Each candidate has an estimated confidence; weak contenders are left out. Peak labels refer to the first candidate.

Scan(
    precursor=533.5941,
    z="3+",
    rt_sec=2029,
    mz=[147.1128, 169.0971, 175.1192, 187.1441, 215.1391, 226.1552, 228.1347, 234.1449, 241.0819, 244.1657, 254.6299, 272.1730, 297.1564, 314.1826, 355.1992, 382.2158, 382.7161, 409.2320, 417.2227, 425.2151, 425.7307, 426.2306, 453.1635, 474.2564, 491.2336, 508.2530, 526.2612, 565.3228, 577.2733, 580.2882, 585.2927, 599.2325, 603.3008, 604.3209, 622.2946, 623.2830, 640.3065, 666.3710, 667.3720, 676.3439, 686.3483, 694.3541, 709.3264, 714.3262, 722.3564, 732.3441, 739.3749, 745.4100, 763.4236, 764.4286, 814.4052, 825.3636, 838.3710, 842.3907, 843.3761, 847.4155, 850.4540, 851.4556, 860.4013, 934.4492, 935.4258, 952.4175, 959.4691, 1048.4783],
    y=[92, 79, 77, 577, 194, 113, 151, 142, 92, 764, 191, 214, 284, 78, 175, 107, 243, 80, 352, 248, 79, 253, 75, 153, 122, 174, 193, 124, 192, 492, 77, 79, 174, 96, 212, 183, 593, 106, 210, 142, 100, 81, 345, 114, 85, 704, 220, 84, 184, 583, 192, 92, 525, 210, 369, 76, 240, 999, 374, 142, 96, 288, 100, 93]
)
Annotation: {"147.1128": "y1 +K", "244.1657": "y2 +P", "474.2564": "y4 +TE", "603.3008": "y5 +E", "732.3441": "y6 +E", "860.4013": "y7 +Q", "959.4691": "y8 +V", "169.0971": "b2 +PA", "297.1564": "b3 +Q", "425.2151": "b4 +Q", "526.2612": "b5 +T", "640.3065": "b6 +N", "739.3749": "b7 +V", "226.1552": "y2-H2O", "355.1992": "y3-H2O", "585.2927": "y5-H2O", "714.3262": "y6-H2O", "842.3907": "y7-H2O", "843.3761": "y7-NH3", "508.2530": "b5-H2O", "622.2946": "b6-H2O", "623.2830": "b6-NH3"}
Suggested sequence: PAQQTNVQEETEPK
Assignment confidence: 0.99
Modifications: none
Calculated mass: 1597.7584 Da
Intensity explained: 39%
Bonds covered: 11 of 13
Precursor neutral mass: 1597.760 Da
Order not shown by the fragments: P1-A2, T11-E12

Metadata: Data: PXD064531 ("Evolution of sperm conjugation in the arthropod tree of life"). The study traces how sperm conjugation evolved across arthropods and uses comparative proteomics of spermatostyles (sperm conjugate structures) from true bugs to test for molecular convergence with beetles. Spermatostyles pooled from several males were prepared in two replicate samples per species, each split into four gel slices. Conditions of this sample: organism: Cuerna striata; material: spermatostyles (pooled from several males); extract: SDS-PAGE gel slice, in-gel tryptic digest; fraction: gel slice 4. Proteins were proteolysed with trypsin. Acquired on Orbitrap Fusion Lumos.